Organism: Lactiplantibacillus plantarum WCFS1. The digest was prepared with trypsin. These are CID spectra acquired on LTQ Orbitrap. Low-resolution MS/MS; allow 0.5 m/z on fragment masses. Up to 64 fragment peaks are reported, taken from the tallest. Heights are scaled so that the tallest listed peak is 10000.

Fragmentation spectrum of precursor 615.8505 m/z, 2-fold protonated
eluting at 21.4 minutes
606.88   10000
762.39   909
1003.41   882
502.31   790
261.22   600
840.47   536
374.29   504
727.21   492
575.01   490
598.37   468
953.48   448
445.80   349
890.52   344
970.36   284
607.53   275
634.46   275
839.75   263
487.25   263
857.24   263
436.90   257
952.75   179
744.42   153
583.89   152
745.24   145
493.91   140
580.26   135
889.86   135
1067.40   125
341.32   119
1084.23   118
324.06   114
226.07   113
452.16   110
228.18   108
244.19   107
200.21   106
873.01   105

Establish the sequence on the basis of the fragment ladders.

The precursor ion (m/z 615.8505, charge 2+) has a neutral mass of 1229.686 Da.

y series, C-terminal end first, starting from the mass of water plus a proton (19.018):
y2 261.22: +242.20 = a gap, perhaps E + L/I, or K/Q + N
y3 374.29: +113.07 = L/I
y4 487.25: +112.96 = L/I
y5 634.46: +147.21 = maybe F, or M(+15.99)
y6 762.39: +127.93 = K/Q
y7 890.52: +128.13 = K/Q
y8 1003.41: +112.89 = L/I
Between the last y ion and the whole peptide (MH+): 227.28 = a gap, perhaps A + R, or K/Q + V, or L/I + N

We read the b series from the N-terminus, starting from a proton (1.007):
b? 857.24: +856.23 = a stretch of undetermined residues
b? 970.36: +113.12 = L/I
From: last b ion; to: whole peptide (MH+ - H2O); difference: 242.32 = a gap, perhaps E + L/I, or K/Q + N

Sequence with mass gaps: {227.28}L(K/Q)(K/Q){147.21}LL{242.20}. Leu and Ile weigh the same, so both are written L.

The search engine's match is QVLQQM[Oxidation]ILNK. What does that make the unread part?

- QV: calculated 227.127, observed 227.28
- M[Oxidation]: calculated 147.035, observed 147.21
- NK: calculated 242.138, observed 242.20
The peptide's calculated mass is 1229.680 Da.

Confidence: 99%
Fragment matches:
| m/z | ion |
|---|---|
| 606.88 | precursor-H2O++ |
| 762.39 | y(6) |
| 1003.41 | y(8) |
| 502.31 | y(8)++ |
| 261.22 | y(2) |
| 840.47 | b(7)-NH3 |
| 374.29 | y(3) |
| 727.21 | b(6)-NH3 |
| 953.48 | b(8)-NH3 |
| 445.80 | y(7)++ |
| 890.52 | y(7) |
| 970.36 | b(8) |
| 634.46 | y(5) |
| 487.25 | y(4) |
| 857.24 | b(7) |